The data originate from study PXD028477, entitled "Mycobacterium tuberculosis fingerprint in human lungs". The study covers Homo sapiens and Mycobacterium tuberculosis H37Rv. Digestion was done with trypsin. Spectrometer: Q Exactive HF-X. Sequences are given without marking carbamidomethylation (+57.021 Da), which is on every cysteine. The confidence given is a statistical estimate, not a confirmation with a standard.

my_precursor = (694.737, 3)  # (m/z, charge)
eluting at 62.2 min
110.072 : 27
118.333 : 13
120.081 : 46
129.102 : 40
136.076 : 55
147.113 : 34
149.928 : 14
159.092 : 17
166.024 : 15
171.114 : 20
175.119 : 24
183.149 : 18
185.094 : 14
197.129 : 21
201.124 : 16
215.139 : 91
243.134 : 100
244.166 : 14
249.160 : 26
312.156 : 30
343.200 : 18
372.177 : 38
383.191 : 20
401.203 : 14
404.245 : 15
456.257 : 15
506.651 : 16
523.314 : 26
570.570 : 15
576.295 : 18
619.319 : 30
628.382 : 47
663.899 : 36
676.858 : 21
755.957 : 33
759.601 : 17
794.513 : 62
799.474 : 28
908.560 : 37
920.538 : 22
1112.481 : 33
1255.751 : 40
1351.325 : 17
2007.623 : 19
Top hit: LEELSALAPLHNPPAVLGIK - 0.99
PTMs: none | Molecular formula: C96H160N24O27 | Monoisotopic mass: 2081.1885 Da | Matched intensity: 57% | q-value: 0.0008 | Taxon: Mycobacterium tuberculosis | Measured neutral mass: 2081.189 Da | Residues the ladder does not order: L1-E2, A6-L7, P9-L10, P13-I19
Ions assigned:
- 147.11: y1
- 794.51: y8
- 908.56: y9
- 523.31: y10^2
- 1255.75: y12
- 628.38: y12^2
- 663.90: y13^2
- 755.96: y15^2
- 799.47: y16^2
- 920.54: y18^2
- 243.13: b2
- 372.18: b3
- 129.10: y1-H2O
- 215.14: a2
- 171.11: int AV
- 201.12: int LS
- 343.20: int SALA
- 401.20: int ELSA
- 110.07: H immonium